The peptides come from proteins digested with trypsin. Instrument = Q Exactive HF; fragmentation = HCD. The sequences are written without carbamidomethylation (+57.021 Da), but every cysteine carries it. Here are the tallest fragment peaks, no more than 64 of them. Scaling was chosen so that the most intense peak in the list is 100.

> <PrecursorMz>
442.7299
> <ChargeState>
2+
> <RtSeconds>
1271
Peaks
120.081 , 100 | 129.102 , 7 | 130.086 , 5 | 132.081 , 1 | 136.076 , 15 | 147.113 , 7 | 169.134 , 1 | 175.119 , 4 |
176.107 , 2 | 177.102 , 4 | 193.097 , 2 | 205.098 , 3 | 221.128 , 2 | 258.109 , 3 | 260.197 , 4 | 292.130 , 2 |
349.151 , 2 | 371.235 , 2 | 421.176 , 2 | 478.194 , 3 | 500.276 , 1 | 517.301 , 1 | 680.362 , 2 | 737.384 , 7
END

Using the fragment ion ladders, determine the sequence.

In neutral form, the 2+ precursor at m/z 442.7299 has a mass of 883.445 Da.

With water plus a proton (19.018) as the starting point, the y ladder from the C-terminus reads:
y1 147.113: +128.095 = K
y2 260.197: +113.084 = L/I
y4 517.301: +257.104 = a gap consistent with A + W, or E + Q
y5 680.362: +163.061 = Y
y6 737.384: +57.022 = G
From the last y ion to the whole peptide (MH+): 147.07 = F

Partial sequence: FGY[gap 257.104]LK. L = Leu or Ile.

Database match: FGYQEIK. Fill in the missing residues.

257.104 = QE (calculated 257.101)
Peptide mass: 883.444 Da (calculated).

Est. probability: 0.99
Ion assignments: F immonium 120.08 | Y immonium 136.08 | y1 147.11 | y6 737.38 | y1-H2O 129.10 | y1-NH3 130.09 | a2 177.10 | y2 260.20 | b2 205.10 | internal QE 258.11 | internal GYQE 478.19 | y5 680.36 | internal YQE 421.18 | internal YQ 292.13 | internal GYQ 349.15 | y4-NH3 500.28 | y4 517.30